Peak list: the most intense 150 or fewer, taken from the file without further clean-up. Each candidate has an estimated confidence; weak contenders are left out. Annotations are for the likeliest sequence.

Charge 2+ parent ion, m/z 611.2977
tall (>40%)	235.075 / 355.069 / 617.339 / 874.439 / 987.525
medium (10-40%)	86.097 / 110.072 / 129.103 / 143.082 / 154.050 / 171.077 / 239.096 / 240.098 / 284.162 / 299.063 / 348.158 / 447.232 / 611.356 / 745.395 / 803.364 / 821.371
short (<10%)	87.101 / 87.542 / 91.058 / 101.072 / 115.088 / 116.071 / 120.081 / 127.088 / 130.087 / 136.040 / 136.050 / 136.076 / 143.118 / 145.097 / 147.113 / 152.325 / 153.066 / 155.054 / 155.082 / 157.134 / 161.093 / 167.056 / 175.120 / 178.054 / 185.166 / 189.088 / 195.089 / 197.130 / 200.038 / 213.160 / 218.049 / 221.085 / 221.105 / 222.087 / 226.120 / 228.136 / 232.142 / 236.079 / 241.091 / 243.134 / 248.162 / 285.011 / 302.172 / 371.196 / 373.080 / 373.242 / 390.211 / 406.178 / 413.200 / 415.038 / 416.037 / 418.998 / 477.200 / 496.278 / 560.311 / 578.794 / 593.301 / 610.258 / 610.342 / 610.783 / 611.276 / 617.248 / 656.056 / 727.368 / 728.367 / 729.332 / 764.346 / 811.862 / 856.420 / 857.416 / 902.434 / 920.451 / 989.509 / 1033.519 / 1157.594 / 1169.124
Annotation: 175.12: y1, 232.14: y2, 390.21: y4, 447.23: y5, 560.31: y6, 617.34: y7, 745.40: y8, 874.44: y9, 987.53: y10, 235.08: b2, 348.16: b3, 477.20: b4, 728.37: y8-NH3, 856.42: y9-H2O, 857.42: y9-NH3, 171.08: b2-CH4SO, 284.16: b3-CH4SO, 228.14: internal GIG, 243.13: internal IE, 371.20: internal IEQ, 86.10: immonium L/I, 101.07: immonium Q, 87.10: immonium L/I isotope, 236.08: b2 isotope
Shortlist:
#1 SM[Oxidation]IEQGIGGTGR	0.99
Mass error: -0.9 ppm
Explained intensity: 46%
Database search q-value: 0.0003
Protein's organism: Enterobacter cloacae
Measured neutral mass: 1220.581 Da
Stretches of unproven order: S1-M2, G9-T10

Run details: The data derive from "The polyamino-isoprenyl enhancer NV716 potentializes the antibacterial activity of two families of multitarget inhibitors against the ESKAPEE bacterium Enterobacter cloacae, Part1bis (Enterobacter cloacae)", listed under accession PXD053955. The material is from Enterobacter cloacae. Recorded for this sample: strain: ATCC 23355; material: cell lysate; extract: streptavidin enrichment of click-labelled proteins. The sample was digested using trypsin. The instrument was Q Exactive Plus. Fragments with a clear isotope pattern were recalculated as singly charged ions.